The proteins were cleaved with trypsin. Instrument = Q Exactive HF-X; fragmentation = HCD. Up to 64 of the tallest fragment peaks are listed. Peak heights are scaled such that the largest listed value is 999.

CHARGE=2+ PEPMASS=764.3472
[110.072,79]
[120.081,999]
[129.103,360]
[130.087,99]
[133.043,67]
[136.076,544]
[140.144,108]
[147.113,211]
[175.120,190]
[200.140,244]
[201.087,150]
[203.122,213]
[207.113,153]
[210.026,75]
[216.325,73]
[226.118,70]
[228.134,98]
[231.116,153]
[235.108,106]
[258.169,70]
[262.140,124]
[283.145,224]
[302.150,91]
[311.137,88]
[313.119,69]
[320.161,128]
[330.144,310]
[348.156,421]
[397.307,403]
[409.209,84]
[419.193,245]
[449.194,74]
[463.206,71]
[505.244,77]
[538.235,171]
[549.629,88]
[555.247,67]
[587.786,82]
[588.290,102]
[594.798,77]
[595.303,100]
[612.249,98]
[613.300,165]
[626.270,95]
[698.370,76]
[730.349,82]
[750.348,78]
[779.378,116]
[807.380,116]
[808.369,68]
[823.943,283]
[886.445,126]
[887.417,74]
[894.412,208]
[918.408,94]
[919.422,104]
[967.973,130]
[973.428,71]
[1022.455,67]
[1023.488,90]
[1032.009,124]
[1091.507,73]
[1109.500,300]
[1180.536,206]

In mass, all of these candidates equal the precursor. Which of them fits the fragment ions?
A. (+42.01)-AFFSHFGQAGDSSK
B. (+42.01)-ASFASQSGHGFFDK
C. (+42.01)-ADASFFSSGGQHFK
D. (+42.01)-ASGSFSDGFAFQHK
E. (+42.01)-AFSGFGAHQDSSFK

(+42.01)-ASFASQSGHGFFDK, candidate B.

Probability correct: 0.99
What each peak is:
147.113,y1
262.140,y2
409.209,y3
613.300,y5
807.380,y7
894.412,y8
1109.500,y10
1180.536,y11
201.087,b2
348.156,b3
419.193,b4
129.103,y1-H2O
130.087,y1-NH3
330.144,b3-H2O
449.194,b9-H2O^2+
320.161,a3
207.113,int(SF-CO)
235.108,int(SF)
110.072,imm. H
120.081,imm. F